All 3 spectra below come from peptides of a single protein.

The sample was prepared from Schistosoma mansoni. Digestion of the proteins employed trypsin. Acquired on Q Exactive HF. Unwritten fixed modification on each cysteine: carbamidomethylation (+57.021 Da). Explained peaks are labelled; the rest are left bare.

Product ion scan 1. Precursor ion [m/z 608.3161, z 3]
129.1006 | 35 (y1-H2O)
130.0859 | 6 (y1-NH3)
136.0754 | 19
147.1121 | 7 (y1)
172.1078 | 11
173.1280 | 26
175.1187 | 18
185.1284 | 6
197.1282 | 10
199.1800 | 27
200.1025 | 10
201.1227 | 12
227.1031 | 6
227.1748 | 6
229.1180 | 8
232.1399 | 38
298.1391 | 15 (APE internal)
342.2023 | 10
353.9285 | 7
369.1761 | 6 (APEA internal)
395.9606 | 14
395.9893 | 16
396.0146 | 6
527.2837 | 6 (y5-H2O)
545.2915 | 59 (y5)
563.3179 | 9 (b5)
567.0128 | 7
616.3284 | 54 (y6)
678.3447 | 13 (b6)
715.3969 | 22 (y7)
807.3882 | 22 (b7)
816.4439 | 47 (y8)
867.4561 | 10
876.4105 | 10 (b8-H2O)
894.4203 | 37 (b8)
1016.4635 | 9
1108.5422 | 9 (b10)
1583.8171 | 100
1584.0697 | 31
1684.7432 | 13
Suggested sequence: KSSFIDESITVAPEATK
Estimated probability: 0.99

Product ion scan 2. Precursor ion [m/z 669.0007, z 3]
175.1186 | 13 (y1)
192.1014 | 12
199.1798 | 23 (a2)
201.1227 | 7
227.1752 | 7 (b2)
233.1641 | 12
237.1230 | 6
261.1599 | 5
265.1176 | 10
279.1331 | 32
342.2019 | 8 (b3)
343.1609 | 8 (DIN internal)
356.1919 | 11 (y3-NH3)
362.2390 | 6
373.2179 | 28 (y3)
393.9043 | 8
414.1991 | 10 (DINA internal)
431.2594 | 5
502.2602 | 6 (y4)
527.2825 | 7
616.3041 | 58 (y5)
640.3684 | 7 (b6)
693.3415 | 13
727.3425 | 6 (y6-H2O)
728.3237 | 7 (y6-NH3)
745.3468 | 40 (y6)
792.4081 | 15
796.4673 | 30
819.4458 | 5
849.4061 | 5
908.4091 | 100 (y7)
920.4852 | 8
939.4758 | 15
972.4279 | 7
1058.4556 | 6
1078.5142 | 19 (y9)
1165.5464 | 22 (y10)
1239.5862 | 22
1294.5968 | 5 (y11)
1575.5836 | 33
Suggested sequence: LIDINAAESGIYENEPTR
Estimated probability: 0.99
Probably mixed in: YTQLFIGNEFVDSESKK, 3+, precursor 669.00. Ions: 265.1176 is b2, 362.2390 is y3, 693.3415 is y6, 792.4081 is y7, 939.4758 is y8, 1239.5862 is y11

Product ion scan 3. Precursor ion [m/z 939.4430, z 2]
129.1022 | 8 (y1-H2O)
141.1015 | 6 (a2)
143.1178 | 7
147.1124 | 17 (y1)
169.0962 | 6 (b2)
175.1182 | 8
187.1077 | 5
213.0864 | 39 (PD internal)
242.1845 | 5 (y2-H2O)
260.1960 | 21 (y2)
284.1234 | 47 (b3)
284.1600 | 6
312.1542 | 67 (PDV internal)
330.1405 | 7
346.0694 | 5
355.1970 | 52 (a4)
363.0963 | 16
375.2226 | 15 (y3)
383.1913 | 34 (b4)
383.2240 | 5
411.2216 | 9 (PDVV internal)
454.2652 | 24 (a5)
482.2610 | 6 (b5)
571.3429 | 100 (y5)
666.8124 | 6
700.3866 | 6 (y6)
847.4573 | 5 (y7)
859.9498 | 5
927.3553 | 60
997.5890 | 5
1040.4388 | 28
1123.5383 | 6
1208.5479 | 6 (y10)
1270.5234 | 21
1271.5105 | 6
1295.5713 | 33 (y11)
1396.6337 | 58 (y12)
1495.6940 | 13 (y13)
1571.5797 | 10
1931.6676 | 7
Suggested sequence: APDVVTSDDMFEPVDLK
Estimated probability: 0.99

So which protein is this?
LIM zinc-binding domain-containing protein (A0A3Q0KKZ5).

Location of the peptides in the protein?
APDVVTSDDMFEPVDLK (144-160), KSSFIDESITVAPEATK (191-207), LIDINAAESGIYENEPTR (292-309).

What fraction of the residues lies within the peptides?
Coverage by residue: 52 of 445 (12%).